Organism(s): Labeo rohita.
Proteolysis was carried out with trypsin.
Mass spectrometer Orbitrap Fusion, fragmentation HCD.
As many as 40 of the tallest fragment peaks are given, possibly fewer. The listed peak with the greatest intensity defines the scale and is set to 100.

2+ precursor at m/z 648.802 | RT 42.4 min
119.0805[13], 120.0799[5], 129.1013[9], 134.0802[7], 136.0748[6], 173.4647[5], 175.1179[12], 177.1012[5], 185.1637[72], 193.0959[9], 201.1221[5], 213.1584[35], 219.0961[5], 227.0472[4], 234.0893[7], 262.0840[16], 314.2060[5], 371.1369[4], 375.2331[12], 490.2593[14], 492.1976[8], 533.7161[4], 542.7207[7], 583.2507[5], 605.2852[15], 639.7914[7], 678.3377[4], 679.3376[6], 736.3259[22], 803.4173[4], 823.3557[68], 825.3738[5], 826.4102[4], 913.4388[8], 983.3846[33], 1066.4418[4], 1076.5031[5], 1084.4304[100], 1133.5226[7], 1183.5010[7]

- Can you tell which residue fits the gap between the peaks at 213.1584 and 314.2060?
  Subtraction gives 101.0476, which matches the residue mass of threonine (T) (101.0477).

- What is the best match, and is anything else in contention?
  {"LVTC[Carbamidomethyl]SMDDTVR": 0.99}

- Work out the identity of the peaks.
  1084.4304 [y9+], 185.1637 [a2+], 823.3557 [y7+], 213.1584 [b2+], 983.3846 [y8+], 736.3259 [y6+], 262.0840 [TC[Carbamidomethyl] internal], 605.2852 [y5+], 490.2593 [y4+], 175.1179 [y1+], 375.2331 [y3+], 492.1976 [y8++], 542.7207 [y9++], 234.0893 [TC[Carbamidomethyl]-CO internal], 1183.5010 [y10+], 639.7914 [p-H2O++], 314.2060 [b3+], 583.2507 [y10-H2O++], 201.1221 [VT internal], 533.7161 [y9-H2O++]

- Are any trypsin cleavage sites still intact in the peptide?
  It has none.

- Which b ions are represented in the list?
  b2 and b3.

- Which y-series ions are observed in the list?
  y1, y3, y4, y5, y6, y7, y8, y9 and y10.